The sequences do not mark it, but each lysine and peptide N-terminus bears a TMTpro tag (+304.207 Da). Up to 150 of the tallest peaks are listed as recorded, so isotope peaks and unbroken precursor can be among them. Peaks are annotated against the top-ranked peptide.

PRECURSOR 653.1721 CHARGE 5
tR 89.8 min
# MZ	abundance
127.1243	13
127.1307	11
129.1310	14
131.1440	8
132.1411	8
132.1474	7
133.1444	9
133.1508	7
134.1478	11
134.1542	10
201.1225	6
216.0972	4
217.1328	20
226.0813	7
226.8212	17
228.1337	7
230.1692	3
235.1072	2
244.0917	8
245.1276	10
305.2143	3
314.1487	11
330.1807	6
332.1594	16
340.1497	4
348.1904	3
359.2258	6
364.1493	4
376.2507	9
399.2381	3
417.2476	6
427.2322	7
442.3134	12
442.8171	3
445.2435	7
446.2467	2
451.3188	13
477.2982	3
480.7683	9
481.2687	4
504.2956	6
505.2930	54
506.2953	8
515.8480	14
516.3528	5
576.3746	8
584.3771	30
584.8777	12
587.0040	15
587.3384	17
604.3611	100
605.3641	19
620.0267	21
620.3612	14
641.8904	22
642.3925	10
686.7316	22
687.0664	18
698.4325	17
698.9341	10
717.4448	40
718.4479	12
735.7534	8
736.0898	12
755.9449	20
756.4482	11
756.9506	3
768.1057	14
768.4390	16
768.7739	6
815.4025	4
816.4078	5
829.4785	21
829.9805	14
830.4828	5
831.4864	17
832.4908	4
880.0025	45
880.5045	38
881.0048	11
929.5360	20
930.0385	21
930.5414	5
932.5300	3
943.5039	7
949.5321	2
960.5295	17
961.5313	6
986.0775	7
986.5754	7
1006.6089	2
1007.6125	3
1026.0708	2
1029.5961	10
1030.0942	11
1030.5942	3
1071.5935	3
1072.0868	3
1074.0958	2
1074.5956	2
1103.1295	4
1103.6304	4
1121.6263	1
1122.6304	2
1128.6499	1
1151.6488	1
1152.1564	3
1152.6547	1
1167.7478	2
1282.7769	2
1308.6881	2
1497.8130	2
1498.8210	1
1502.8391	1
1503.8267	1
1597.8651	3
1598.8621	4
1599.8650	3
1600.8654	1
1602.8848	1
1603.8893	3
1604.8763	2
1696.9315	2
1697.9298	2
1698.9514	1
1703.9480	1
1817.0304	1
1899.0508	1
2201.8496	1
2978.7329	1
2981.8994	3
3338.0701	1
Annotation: reporter 127.12, reporter 127.13, reporter 129.13, reporter 131.14, reporter 132.14, reporter 132.15, reporter 133.14, reporter 133.15, reporter 134.15, reporter 134.15, internal SL 201.12, internal NE-CO 216.10, internal PF-CO 217.13, internal NE-H2O 226.08, internal LN 228.13, internal FS 235.11, internal NE 244.09, internal PF 245.13, cleaved tag 305.21, internal PFS-H2O 314.15, internal FSL-H2O 330.18, internal PFS 332.16, internal FSL 348.19, internal TFD 364.15, b1 376.25, y2++ 442.31, y2++ isotope 442.82, internal PFSL 445.24, internal PFSL isotope 446.25, y1 451.32, a2 477.30, y7+++ 504.30, b2 505.29, b2 isotope 506.30, y3++ 515.85, y3++ isotope 516.35, y4++ 584.38, y4++ isotope 584.88, y9+++ 587.00, y9+++ isotope 587.34, b3 604.36, b3 isotope 605.36, y10+++ 620.03, y10+++ isotope 620.36, y5++ 641.89, y5++ isotope 642.39, y12+++ 686.73, y12+++ isotope 687.07, y6++ 698.43, y6++ isotope 698.93, b4 717.44, b4 isotope 718.45, y13+++ 735.75, y13+++ isotope 736.09, y7++ 755.94, y7++ isotope 756.45, y7++ 2nd isotope 756.95, y14+++ 768.11, y14+++ isotope 768.44, y14+++ 2nd isotope 768.77, y8++ 829.48, y8++ isotope 829.98, y8++ 2nd isotope 830.48, b5 831.49, b5 isotope 832.49, y9++ 880.00, y9++ isotope 880.50, y9++ 2nd isotope 881.00, y10++ 929.54, y10++ isotope 930.04, y10++ 2nd isotope 930.54, a6 932.53, b6-NH3 943.50, b6 960.53, b6 isotope 961.53, y11++ 986.08, y11++ isotope 986.58, y12++ 1029.60, y12++ isotope 1030.09, y12++ 2nd isotope 1030.59, y13++ 1103.13, y13++ isotope 1103.63, y14++ 1151.65, y4 1167.75, y5 1282.78
Putative peptide: AEVLNEPFSLVTFDIDHFKK (0.99)
Modifications: only the fixed ones
Chemical formula: C134[13C]21H240N28[15N]6O41
Monoisotopic mass: 3260.8267 Da
Precursor error: -0.8 ppm
Bonds covered: 19 of 19
Protein: diguanylate cyclase (Bd0742, Q6MPU8)
Position in protein: 182-201
Species: Bdellovibrio bacteriovorus
Residues whose order the peaks leave open: none

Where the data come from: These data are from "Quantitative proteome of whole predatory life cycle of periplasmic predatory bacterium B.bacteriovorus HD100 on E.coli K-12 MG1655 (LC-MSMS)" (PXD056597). The sample originates from Bdellovibrio bacteriovorus HD100. Sample conditions: strain: HD100 and K-12 MG1655; material: cell pellet; genotype: wild type; medium: Ca/HEPES buffer. Enzyme used for proteolysis: trypsin. Measured on Orbitrap Fusion Lumos.